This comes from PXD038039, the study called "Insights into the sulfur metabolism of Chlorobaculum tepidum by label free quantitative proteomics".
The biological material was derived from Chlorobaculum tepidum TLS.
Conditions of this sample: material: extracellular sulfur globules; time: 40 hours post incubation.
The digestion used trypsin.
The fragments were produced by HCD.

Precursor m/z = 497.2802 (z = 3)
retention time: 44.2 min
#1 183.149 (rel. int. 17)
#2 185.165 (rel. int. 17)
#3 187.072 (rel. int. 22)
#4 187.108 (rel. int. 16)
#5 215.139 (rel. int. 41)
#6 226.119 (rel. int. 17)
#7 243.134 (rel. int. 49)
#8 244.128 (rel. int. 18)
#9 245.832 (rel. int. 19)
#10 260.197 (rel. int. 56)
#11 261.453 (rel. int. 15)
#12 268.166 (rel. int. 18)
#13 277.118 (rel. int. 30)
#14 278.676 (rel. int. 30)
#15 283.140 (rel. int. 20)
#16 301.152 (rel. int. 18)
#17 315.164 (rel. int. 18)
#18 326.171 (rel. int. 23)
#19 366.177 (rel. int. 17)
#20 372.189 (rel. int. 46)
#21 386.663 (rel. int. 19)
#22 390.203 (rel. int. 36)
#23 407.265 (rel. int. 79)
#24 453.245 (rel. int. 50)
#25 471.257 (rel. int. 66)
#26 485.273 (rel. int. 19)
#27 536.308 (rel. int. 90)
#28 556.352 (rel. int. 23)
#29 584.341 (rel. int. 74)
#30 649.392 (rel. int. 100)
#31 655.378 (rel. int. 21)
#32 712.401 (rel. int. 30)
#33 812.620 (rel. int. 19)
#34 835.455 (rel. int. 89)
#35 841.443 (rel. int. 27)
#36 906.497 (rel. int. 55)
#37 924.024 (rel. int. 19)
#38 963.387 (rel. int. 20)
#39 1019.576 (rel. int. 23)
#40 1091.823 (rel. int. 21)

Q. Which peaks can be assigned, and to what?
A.
m/z 187.072: GE internal
m/z 215.139: EL-CO internal
m/z 243.134: EL internal
m/z 244.128: DK internal
m/z 260.197: y2
m/z 277.118: EF internal
m/z 301.152: GDK internal
m/z 372.189: b4
m/z 390.203: LEF internal
m/z 407.265: y3
m/z 453.245: b5-H2O
m/z 471.257: b5
m/z 536.308: y4
m/z 584.341: b6
m/z 649.392: y5
m/z 655.378: b7
m/z 712.401: b8
m/z 835.455: y7
m/z 841.443: b9
m/z 906.497: y8
m/z 1019.576: y9

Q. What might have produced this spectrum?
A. AGDKVLAGELEFLK
Assignment confidence: firm

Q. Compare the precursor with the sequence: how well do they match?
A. The error is 0.0 ppm, given a calculated m/z of 497.2802.

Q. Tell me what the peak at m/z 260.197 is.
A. Peak at m/z 260.197, assigned y2: the last 2 residues (LK), charge 1+.

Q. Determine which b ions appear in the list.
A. b4, b5, b6, b7, b8 and b9.

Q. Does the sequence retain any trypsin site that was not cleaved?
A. Cleavage was missed after K4, for a total of 1.